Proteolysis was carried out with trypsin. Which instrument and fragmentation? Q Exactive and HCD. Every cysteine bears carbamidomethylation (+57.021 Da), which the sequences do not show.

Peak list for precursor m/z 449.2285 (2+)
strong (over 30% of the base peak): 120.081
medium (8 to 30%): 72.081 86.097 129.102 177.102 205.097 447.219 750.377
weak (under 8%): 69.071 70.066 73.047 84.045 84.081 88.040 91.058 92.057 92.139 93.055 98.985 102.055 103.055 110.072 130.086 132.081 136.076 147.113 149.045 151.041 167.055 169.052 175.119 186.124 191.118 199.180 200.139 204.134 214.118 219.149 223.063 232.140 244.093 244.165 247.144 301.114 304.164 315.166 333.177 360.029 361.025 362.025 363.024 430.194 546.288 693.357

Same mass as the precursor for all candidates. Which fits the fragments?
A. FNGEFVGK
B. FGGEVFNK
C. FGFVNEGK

The answer is C. Counting the matched b and y ions gives 3 for A, 4 for B and 8 for C.

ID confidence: 0.99
Peak identities: 120.081 (imm. F), 129.102 (y1-H2O+), 205.097 (b2+), 72.081 (imm. V), 177.102 (a2+), 750.377 (y7+), 447.219 (y4+), 204.134 (y2+), 84.081 (imm. K-NH3), 546.288 (y5+), 693.357 (y6+), 333.177 (y3+), 315.166 (y3-H2O+), 219.149 (int. FV-CO), 147.113 (y1+), 186.124 (y2-H2O+), 244.093 (int. NE), 430.194 (y4-NH3+), 130.086 (y1-NH3+), 84.045 (imm. E-H2O), 102.055 (imm. E), 214.118 (int. VN), 247.144 (int. FV), 304.164 (int. GFV), 301.114 (int. NEG)